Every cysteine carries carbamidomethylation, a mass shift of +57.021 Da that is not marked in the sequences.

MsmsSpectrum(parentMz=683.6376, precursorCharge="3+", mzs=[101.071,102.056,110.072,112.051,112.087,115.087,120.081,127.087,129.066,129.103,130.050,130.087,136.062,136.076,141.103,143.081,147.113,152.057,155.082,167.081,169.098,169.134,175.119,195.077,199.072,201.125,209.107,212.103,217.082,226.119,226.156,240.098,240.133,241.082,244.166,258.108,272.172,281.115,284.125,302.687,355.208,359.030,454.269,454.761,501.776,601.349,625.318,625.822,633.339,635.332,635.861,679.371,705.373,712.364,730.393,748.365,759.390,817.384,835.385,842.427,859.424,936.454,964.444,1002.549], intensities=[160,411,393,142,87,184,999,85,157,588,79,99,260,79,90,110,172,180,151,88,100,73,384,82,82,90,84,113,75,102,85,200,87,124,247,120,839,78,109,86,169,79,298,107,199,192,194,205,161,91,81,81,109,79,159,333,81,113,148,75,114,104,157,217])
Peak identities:
Q immonium	101.07
E immonium	102.06
R-NH3 immonium	112.09
F immonium	120.08
b2-NH3²⁺	127.09
y1	175.12
y2	272.17
y3-H3PO4	355.21
y5-H3PO4	601.35
b5	633.34
y6-H3PO4	730.39
b6	748.37
b7-H2O	817.38
b7	835.39
y7-H3PO4	859.42
b8	964.44
Putative IDs:
1) RITFDDSEQEEFVT[Phospho]PR (prob. 0.99)
Elemental formula: C85H130N23O34P; Precursor mass error: +1.1 ppm; Intensity explained: 40%; Cleavages seen: 6 of 15; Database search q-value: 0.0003; Species: Neurospora crassa; Measured neutral mass: 2047.891 Da

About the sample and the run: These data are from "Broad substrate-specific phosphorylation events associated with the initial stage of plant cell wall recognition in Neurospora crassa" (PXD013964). The sample originates from Neurospora crassa. Sample details: strain: FGSC 2489; genotype: wild type; medium: Vogel's salts, pre-grown on 2% sucrose; treatment: D-glucose; dose: 2 mM; time: 2 minute; extract: IMAC phosphopeptide enrichment. Proteolytic enzyme: trypsin. Source instrument: Q Exactive.